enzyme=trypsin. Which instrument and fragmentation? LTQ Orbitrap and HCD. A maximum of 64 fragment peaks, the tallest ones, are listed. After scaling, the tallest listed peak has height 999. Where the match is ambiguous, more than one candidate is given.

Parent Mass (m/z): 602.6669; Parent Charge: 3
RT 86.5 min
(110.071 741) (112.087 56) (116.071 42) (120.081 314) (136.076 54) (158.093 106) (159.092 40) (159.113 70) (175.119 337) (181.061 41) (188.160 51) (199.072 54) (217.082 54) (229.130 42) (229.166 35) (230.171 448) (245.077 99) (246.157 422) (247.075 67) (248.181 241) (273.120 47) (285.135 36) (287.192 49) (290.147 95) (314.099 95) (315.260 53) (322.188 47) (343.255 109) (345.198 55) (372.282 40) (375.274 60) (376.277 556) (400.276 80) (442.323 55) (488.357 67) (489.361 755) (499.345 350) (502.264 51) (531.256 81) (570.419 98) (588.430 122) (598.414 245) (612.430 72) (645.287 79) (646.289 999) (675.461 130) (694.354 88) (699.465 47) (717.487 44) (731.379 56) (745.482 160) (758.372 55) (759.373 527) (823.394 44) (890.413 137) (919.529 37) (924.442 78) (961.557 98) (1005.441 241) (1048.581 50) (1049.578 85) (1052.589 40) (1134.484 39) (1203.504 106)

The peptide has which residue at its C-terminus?
It is arginine (R).

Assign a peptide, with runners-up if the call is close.
(+229.16)-LVGVFHTEYGALN(+0.98)R
Chance of being right: 99%

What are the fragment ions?
imm. H = 110.071, imm. R-NH3 = 112.087, imm. F = 120.081, imm. Y = 136.076, y1-NH3 = 158.093, y1 = 175.119, intact tag = 230.171, y2-NH3 = 273.120, y2 = 290.147, a1 = 315.260, b1 = 343.255, b2 = 442.323, b3 = 499.345, y9²⁺ = 531.256, a4 = 570.419, b4 = 598.414, y6 = 694.354, a5 = 717.487, b5 = 745.482, y7 = 823.394, y8 = 924.442